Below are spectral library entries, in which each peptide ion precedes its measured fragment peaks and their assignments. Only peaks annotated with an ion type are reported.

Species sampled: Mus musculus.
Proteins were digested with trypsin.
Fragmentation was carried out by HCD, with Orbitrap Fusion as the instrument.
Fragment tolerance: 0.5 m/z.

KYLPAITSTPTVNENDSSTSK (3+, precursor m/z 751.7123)
129.1;42 [y1-H2O],136.1;35 [imm Y],234.2;17 [y2],405.3;37 [b3],509.3;21 [y5],573.4;34 [b5],
574.3;16 [b5 isotope],640.0;85 [y12(2+)],686.4;46 [b6],687.4;23 [b6 isotope],738.4;38 [y7],856.4;20 [b8-H2O],
867.4;32 [y8],868.4;19 [y8 isotope],975.6;54 [b9],976.6;27 [b9 isotope],981.4;100 [y9],982.4;65 [y9 isotope],
1080.5;26 [y10],1081.5;15 [y10 isotope],1155.6;21 [b11-H2O],1156.6;15 [b11-H2O isotope],1173.7;16 [b11],1181.5;18 [y11],
1260.6;13 [y12-H2O],1261.6;15 [y12-NH3],1278.6;62 [y12],1279.6;36 [y12 isotope]
How sure: 0.99

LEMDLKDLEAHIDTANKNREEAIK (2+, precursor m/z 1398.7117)
129.2;13 [y1-H2O],215.3;9 [a2],243.1;15 [b2],489.3;23 [b4],490.2;7 [b4 isotope],574.3;7 [a5],
602.3;14 [b5],730.2;6 [b6],845.4;48 [b7],846.5;31 [b7 isotope],859.4;10 [y7],976.9;18 [y17(2+)],
1087.6;18 [b9],1155.0;100 [y20(2+)],1158.6;21 [b10],1172.7;11 [y10],1233.9;28 [b21(2+)],1273.7;41 [y11],
1278.8;25 [b11-NH3],1408.7;7 [b12],1523.8;6 [b13]
How sure: 0.99

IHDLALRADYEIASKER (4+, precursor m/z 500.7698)
136.1;31 [imm Y],175.1;27 [y1],251.2;59 [b2],260.3;52 [y4(2+)],295.9;47 [y5(2+)],304.2;17 [y2],
352.3;33 [y6(2+)],366.2;18 [b3],432.4;21 [y3],446.9;26 [y11(3+)],496.6;21 [parent-H2O(4+)],503.4;65 [b9(2+)],
519.3;87 [y4],584.2;67 [y15(3+)],590.4;99 [y5],629.8;82 [y16(3+)],649.6;100 [b11(2+)],703.5;18 [y6],
741.4;43 [b13(2+)],761.6;33 [y13(2+)],819.4;12 [b7],875.7;19 [y15(2+)],1168.7;4 [b10],1297.7;9 [b11],
1298.7;6 [b11 isotope]
How sure: 0.99

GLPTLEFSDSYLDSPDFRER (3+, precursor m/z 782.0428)
136.0;15 [imm Y],143.1;25 [a2],171.1;25 [b2],175.1;13 [y1],304.2;7 [y2],369.2;5 [b4],
453.7;27 [y7(2+)],482.4;5 [b5],511.4;4 [y8(2+)],607.4;11 [y4],693.1;36 [y11(2+) or y17(3+)],725.6;100 [y18(3+)],
750.5;12 [y12(2+)],794.1;38 [y13(2+)],858.9;9 [y14-NH3(2+) or y14-H2O(2+)],867.6;84 [y14(2+)],906.4;22 [y7],932.2;86 [y15(2+)],
988.7;90 [y16(2+)],1039.2;60 [y17(2+)],1087.7;44 [y18(2+)]
How sure: 0.99

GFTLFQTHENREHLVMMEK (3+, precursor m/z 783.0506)
129.1;29 [y1-H2O],147.1;18 [y1],177.1;35 [a2],187.1;14 [b2-H2O],205.2;19 [b2],258.1;16 [y2-H2O],
276.1;13 [y2],288.2;23 [b3-H2O],306.2;32 [b3],401.3;15 [b4-H2O],407.2;7 [y3],419.3;8 [b4],
538.3;15 [y4],588.5;6 [b10(2+)],637.5;11 [y5],643.8;25 [y10(2+) or y15(3+)],681.5;12 [y16(3+)],715.4;39 [y17(3+)],
827.5;36 [y13(2+)],891.4;32 [y14(2+)],905.6;16 [b15(2+)],965.2;100 [y15(2+)],1021.7;46 [y16(2+)],1072.3;49 [y17(2+)],
1101.1;9 [b18(2+)]
How sure: 0.99

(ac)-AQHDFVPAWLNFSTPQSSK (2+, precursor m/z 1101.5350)
129.2;16 [y1-H2O],159.0;11 [imm W],379.2;20 [b3],494.2;50 [b4],495.2;12 [b4 isotope],546.3;47 [y5],
547.3;12 [y5 isotope],613.3;19 [a5],641.3;82 [b5],642.3;24 [b5 isotope],647.4;13 [y6],712.4;28 [a6],
722.4;13 [b6-H2O],734.4;13 [y7],740.4;100 [b6],741.3;34 [b6 isotope],881.4;13 [y8],908.4;16 [b8],
1092.8;14 [parent-H2O(2+)],1294.7;11 [y11],1462.8;38 [y13],1463.8;33 [y13 isotope]
How sure: 0.99